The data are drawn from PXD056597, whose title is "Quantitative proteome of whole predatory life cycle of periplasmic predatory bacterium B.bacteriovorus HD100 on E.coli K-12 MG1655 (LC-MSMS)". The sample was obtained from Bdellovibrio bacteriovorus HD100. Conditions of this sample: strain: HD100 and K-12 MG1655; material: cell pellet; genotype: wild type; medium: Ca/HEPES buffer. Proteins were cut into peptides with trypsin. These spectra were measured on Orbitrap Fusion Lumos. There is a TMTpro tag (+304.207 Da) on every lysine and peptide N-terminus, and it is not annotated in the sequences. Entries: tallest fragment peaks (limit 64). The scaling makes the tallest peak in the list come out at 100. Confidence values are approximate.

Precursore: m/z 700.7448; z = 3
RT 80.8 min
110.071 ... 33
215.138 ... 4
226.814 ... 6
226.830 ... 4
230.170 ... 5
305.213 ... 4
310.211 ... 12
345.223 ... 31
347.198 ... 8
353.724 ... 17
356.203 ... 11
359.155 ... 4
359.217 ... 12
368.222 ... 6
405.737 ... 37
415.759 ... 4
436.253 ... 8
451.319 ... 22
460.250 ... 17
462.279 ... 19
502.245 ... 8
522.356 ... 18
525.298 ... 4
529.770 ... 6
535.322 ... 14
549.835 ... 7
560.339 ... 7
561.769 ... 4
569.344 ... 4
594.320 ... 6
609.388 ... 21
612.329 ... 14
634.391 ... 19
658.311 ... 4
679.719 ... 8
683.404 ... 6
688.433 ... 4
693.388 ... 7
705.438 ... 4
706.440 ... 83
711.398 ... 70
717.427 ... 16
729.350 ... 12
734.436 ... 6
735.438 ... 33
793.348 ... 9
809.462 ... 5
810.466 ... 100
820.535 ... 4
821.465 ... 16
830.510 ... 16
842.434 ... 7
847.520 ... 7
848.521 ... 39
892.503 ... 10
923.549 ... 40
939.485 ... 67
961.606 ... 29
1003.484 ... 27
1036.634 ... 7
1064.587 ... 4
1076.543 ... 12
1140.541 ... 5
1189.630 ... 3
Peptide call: GYSVVLLTAADPSAK
Match confidence: high
Close rivals: nothing close
Modified residues: only the fixed ones | Chemical formula: C83[13C]14H160N18[15N]4O28 | Calculated monoisotopic mass: 2099.2124 Da | Matched intensity: 44% | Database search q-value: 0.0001 | Protein's organism: Bdellovibrio bacteriovorus | Order taken from the database: G1-Y2, T8-A9
What each peak is:
110.071 ... 33 (n/a)
215.138 ... 4 (LT internal)
226.814 ... 6 (n/a)
226.830 ... 4 (n/a)
230.170 ... 5 (n/a)
305.213 ... 4 (tag ion)
310.211 ... 12 (n/a)
345.223 ... 31 (n/a)
347.198 ... 8 (n/a)
353.724 ... 17 (y4++)
356.203 ... 11 (n/a)
359.155 ... 4 (TAAD internal)
359.217 ... 12 (n/a)
368.222 ... 6 (n/a)
405.737 ... 37 (n/a)
415.759 ... 4 (n/a)
436.253 ... 8 (n/a)
451.319 ... 22 (y1)
460.250 ... 17 (n/a)
462.279 ... 19 (n/a)
502.245 ... 8 (n/a)
522.356 ... 18 (y2)
525.298 ... 4 (b2)
529.770 ... 6 (n/a)
535.322 ... 14 (n/a)
549.835 ... 7 (n/a)
560.339 ... 7 (n/a)
561.769 ... 4 (n/a)
569.344 ... 4 (n/a)
594.320 ... 6 (b3-H2O)
609.388 ... 21 (y3)
612.329 ... 14 (b3)
634.391 ... 19 (n/a)
658.311 ... 4 (n/a)
679.719 ... 8 (n/a)
683.404 ... 6 (a4)
688.433 ... 4 (y4-H2O)
693.388 ... 7 (b4-H2O)
705.438 ... 4 (n/a)
706.440 ... 83 (y4)
711.398 ... 70 (b4)
717.427 ... 16 (n/a)
729.350 ... 12 (n/a)
734.436 ... 6 (n/a)
735.438 ... 33 (n/a)
793.348 ... 9 (n/a)
809.462 ... 5 (n/a)
810.466 ... 100 (b5)
820.535 ... 4 (n/a)
821.465 ... 16 (y5)
830.510 ... 16 (n/a)
842.434 ... 7 (n/a)
847.520 ... 7 (n/a)
848.521 ... 39 (n/a)
892.503 ... 10 (y6)
923.549 ... 40 (b6)
939.485 ... 67 (n/a)
961.606 ... 29 (n/a)
1003.484 ... 27 (n/a)
1036.634 ... 7 (b7)
1064.587 ... 4 (y8)
1076.543 ... 12 (n/a)
1140.541 ... 5 (n/a)
1189.630 ... 3 (n/a)
Probably co-isolated: MVVTLIHPIAM(ox)DDGLR, 3+, precursor 701.05. Ions: 345.22 y3 | 460.25 y4 | 535.32 b2 | 634.39 b3 | 735.44 b4 | 793.35 y7 | 848.52 b5 | 961.61 b6 | 1003.48 y9 | 1140.54 y10